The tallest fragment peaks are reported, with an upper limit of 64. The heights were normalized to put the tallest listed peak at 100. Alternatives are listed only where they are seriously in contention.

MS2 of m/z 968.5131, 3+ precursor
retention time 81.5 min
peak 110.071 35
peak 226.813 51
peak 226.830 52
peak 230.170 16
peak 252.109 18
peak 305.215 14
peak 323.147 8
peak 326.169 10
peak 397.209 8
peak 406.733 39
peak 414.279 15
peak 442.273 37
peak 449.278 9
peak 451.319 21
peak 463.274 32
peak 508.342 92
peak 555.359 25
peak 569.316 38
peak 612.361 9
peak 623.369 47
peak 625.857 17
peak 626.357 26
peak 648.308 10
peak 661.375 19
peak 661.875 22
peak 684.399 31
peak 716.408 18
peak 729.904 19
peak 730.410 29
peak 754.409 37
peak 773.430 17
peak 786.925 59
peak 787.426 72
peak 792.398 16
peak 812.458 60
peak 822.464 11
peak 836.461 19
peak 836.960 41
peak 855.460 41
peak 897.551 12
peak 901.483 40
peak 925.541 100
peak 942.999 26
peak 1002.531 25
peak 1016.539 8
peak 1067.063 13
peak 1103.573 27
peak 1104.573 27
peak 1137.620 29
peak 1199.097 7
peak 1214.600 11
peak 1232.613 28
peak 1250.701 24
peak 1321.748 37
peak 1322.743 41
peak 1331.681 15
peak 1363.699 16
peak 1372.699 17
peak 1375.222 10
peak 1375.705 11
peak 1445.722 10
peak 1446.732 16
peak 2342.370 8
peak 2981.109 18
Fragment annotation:
110.071 → H immonium
252.109 → HN internal
305.215 → intact tag
323.147 → AHN internal
326.169 → LPD internal
397.209 → PDLA internal
406.733 → b_4^2
414.279 → a_1
442.273 → b_1
451.319 → y_1
463.274 → b_5^2
508.342 → y_2
555.359 → b_2
569.316 → b_7^2
623.369 → y_3
625.857 → b_8^2
648.308 → PDLAHN internal
661.375 → b_9^2
661.875 → b_9^2+i
684.399 → b_3
729.904 → b_10^2
730.410 → b_10^2+i
754.409 → y_4
786.925 → b_11^2
787.426 → b_11^2+i
812.458 → b_4
836.461 → b_12^2
855.460 → y_5
897.551 → a_5
925.541 → b_5
942.999 → b_14-17^2
1002.531 → y_6
1103.573 → y_7
1104.573 → y_7+i
1137.620 → b_7
1214.600 → y_8-18
1232.613 → y_8
1250.701 → b_8
1321.748 → b_9
1322.743 → b_9+i
1331.681 → y_9
1445.722 → y_10
1446.732 → y_10+i
Rank 1: (tmtpro)-HLEQLPDLAHNVETFTMDGK(tmtpro)
Confidence: 99%
Elemental formula: C116[13C]14H205N29[15N]4O39S
Monoisotopic mass: 2902.5144 Da
Cleavages seen: 18 of 19
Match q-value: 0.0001
Protein: Uncharacterized protein (Bd1072, Q6MP00)
Residues: 34-53
Protein's organism: Bdellovibrio bacteriovorus
Observed mass: 2902.517 Da
Order not shown by the fragments: P6-D7

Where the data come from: Taxonomy: Bdellovibrio bacteriovorus HD100. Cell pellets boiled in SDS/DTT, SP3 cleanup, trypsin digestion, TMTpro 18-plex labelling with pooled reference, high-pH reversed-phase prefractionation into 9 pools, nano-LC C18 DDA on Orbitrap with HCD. Experimental condition: strain: HD100 and K-12 MG1655; material: cell pellet; genotype: wild type; medium: Ca/HEPES buffer. The sample was digested using trypsin. Spectra from Orbitrap Fusion Lumos.